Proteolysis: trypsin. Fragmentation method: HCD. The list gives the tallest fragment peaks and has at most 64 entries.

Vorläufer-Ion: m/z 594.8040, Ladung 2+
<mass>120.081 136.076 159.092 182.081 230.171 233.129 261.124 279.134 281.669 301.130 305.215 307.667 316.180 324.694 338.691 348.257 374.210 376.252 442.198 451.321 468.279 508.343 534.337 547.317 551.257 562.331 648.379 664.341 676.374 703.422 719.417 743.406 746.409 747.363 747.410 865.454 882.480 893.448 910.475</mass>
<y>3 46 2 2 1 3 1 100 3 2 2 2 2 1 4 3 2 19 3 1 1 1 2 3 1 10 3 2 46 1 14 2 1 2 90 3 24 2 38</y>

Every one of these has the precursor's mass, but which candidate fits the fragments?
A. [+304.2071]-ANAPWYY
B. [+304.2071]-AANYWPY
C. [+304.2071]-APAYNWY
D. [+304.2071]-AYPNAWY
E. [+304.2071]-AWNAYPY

Candidate E. Matched ions (b and y): 2 for A, 4 for B, 2 for C, 2 for D and 8 for E.

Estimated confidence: 99%
Fragment ions: y2 279.134, b4 747.410, b3 676.374, immonium Y 136.076, b5 910.475, a5 882.480, b1 376.252, a4 719.417, b2 562.331, a3 648.379, y3 442.198, a1 348.257, y1 182.081, b5-NH3 893.448, cleaved tag 305.215, a2 534.337, immonium W 159.092, internal WN 301.130, y2-H2O 261.124